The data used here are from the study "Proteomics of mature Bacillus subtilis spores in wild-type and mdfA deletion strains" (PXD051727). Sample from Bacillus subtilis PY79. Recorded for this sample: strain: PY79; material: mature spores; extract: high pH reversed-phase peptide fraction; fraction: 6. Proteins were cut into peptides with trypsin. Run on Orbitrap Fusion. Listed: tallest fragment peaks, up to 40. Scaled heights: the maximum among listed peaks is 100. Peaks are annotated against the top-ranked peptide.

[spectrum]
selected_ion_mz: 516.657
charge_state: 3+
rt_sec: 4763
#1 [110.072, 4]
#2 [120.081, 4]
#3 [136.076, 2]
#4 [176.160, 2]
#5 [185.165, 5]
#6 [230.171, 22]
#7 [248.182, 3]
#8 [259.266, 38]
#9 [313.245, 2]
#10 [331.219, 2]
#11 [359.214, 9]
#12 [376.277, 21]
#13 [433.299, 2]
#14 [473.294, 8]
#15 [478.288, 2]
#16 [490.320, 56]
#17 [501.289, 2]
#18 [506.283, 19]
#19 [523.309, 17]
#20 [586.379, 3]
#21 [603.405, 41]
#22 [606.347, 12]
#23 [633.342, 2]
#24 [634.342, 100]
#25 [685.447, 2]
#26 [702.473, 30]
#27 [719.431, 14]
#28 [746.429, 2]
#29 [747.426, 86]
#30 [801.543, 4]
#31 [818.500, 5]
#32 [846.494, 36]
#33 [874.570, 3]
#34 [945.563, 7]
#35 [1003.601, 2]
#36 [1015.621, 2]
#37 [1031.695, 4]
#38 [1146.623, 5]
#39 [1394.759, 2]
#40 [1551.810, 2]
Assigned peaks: 120.081 (imm F), 230.171 (whole tag), 331.219 (a1), 359.214 (b1), 376.277 (y1), 473.294 (y2-NH3), 478.288 (a2), 490.320 (y2), 506.283 (b2), 586.379 (y3-NH3), 603.405 (y3), 606.347 (a3), 634.342 (b3), 685.447 (y4-NH3), 702.473 (y4), 719.431 (a4), 747.426 (b4), 801.543 (y5), 818.500 (a5), 846.494 (b5), 945.563 (b6)
Match: [TMT6plex]-EFQLVVLNK[TMT6plex] 99%
Formula: C67[13C]8H124N14[15N]2O18 | Theoretical neutral mass: 1546.9489 Da | Bond coverage: 8 of 8 | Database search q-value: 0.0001 | Precursor neutral mass: 1546.949 Da | Stretches of unproven order: none